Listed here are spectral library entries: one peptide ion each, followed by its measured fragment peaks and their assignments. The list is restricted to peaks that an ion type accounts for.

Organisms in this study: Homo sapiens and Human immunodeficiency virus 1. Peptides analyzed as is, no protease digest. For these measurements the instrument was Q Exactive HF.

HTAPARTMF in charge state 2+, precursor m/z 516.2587
1031.511; 19.9 precursor
894.450; 21.8 y8
866.431; 5.7 b8
793.402; 33.8 y7
722.365; 28.4 y6
292.141; 3.5 b3-H2O
239.114; 30.3 b2
221.103; 3.5 b2-H2O
211.119; 5.4 a2
166.086; 4.1 y1
120.081; 14.7 imm. F
110.071; 100.0 imm. H
74.060; 3.0 imm. T
Probability: 99%

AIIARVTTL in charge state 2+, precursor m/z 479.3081
773.489; 30.7 y7
725.467; 2.8 b7
660.404; 16.8 y6
642.394; 3.2 y6-H2O
589.367; 3.1 y5
298.213; 2.3 b3
233.150; 8.3 y2
215.139; 3.0 y2-H2O
201.124; 3.5 int VT
185.129; 24.1 b2
173.129; 2.7 int VT-CO
157.134; 67.9 a2
132.102; 15.3 y1
86.097; 100.0 imm. L/I
74.060; 7.3 imm. T
72.081; 36.3 imm. V
Probability: 90%

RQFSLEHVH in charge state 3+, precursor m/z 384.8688
632.351; 10.4 b5
521.247; 10.6 y4
519.268; 32.8 b4
503.235; 13.9 y4-H2O
501.257; 15.6 b4-H2O
432.235; 20.9 b3
392.204; 10.4 y3
366.177; 13.8 int EHV
285.167; 24.2 b2
255.145; 15.6 y2
237.134; 16.9 y2-H2O
156.077; 62.4 y1
120.081; 49.6 imm. F
110.071; 71.4 imm. H
102.055; 16.2 imm. E
86.097; 100.0 imm. L/I
84.045; 62.9 imm. E-H2O
Probability: 99%